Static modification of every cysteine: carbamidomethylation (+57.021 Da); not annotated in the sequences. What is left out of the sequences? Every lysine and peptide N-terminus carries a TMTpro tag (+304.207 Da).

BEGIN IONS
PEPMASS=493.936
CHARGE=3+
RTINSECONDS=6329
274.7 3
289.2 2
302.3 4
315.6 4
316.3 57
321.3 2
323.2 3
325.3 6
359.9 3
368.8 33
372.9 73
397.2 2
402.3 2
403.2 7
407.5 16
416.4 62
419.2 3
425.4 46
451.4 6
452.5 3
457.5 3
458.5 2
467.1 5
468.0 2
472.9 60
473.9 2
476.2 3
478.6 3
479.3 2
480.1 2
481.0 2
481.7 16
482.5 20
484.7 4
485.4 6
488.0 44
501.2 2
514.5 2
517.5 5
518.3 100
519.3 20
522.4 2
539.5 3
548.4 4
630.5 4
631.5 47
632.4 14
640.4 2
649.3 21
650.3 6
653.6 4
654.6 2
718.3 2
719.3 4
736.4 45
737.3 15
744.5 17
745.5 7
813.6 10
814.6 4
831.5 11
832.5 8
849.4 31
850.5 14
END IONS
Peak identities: 289.2 [y2 +NR], 403.2 [y3 +N], 518.3 [y4 +D], 649.3 [y5 +M], 325.3 [y5++], 736.4 [y6 +S], 368.8 [y6++], 849.4 [y7 +L], 425.4 [y7++], 419.2 [b1 +N], 631.5 [b3 +VI], 744.5 [b4 +L], 416.4 [b5++ +S], 813.6 [b5-H2O], 407.5 [b5-H2O++], 316.3 [b3++ or y5-H2O++], 472.9 [b6-H2O++ or y8-H2O++], 481.7 [y8++ or b6++], 831.5 [y7-H2O or b5], 488.0 [prec-H2O+++], 519.3 [y4 isotope], 632.4 [b3 isotope], 650.3 [y5 isotope], 737.3 [y6 isotope], 745.5 [b4 isotope], 850.5 [y7 isotope]
Shortlist:
  NVILSMDNNR (almost certain)
Mods: only the fixed ones | Chemical formula: C55[13C]7H107N17[15N]2O20S | Bond coverage: 7 of 9 | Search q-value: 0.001 | Measured neutral mass: 1478.786 Da | Termini: one end was not made by the enzyme

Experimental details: Sample from Homo sapiens. Sample conditions: strain: HEK293A; material: cells; extract: streptavidin pulldown of biotinylated proteins; multiplexed conditions: Galphaq(Q209L)-TurboID, Galphaq(wild type)-TurboID, TurboID-CaaX control. Proteins were subjected to digestion with trypsin. The spectra come from Orbitrap Fusion, and fragmentation was by CID. Fragment m/z values are accurate only to about 0.5.